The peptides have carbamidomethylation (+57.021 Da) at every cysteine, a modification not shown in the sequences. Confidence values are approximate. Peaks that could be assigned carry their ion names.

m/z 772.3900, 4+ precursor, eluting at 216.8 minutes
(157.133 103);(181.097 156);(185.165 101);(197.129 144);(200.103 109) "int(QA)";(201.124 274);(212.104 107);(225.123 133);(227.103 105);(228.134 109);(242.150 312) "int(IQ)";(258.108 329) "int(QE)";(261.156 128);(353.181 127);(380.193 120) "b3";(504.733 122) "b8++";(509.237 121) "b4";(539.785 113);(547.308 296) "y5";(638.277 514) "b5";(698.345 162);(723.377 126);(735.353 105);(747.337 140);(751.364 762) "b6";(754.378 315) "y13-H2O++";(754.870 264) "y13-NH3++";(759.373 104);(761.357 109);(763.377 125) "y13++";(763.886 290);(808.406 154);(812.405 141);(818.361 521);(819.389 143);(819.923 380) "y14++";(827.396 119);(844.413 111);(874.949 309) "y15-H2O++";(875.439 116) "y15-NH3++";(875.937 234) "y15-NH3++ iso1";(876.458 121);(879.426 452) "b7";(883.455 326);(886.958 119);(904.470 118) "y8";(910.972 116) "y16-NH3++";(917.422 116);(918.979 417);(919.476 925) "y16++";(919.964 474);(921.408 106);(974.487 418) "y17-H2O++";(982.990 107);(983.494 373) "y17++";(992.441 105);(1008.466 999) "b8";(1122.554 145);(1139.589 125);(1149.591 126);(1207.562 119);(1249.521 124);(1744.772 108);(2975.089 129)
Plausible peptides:
1. LHEEEIQELQAQIQEQHVQ[Deamidated]IDVDVSK, 0.45
2. LHEEEIQELQAQIQ[Deamidated]EQHVQIDVDVSK, 0.25
3. LHEEEIQELQAQIQEQ[Deamidated]HVQIDVDVSK, 0.15
The peaks do not settle the modification site.
Source protein: Vimentin (VIM, P08670) | Position in protein: 237-262 | Measured neutral mass: 3085.531 Da

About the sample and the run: The sample under study is from Homo sapiens. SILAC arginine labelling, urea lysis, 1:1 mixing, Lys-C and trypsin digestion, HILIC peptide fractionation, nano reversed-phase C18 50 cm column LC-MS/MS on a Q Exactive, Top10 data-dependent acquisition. Sample conditions: strain: U2OS; material: whole cell lysate; method: SILAC (light vs heavy arginine), Q Exactive Top10 DDA. Proteins were proteolysed with trypsin. The experiment used HCD for fragmentation.